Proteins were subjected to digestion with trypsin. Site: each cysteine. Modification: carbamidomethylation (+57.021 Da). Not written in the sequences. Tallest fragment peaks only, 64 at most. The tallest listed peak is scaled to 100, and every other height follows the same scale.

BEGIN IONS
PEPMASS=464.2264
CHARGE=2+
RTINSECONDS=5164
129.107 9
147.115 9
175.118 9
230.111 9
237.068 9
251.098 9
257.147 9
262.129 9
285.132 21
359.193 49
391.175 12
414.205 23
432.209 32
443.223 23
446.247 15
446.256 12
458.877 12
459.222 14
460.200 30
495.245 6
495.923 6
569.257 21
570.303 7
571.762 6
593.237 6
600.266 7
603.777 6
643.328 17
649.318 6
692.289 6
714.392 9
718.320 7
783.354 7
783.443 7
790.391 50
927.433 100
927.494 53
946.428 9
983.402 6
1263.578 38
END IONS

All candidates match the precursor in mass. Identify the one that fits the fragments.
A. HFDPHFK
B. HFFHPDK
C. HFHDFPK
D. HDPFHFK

It's B: HFFHPDK.

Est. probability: 95%
Peak identities: y6 790.391; y3 359.193; b3 432.209; b4 569.257; b2 285.132; y5 643.328; b6^2 391.175; y1 147.115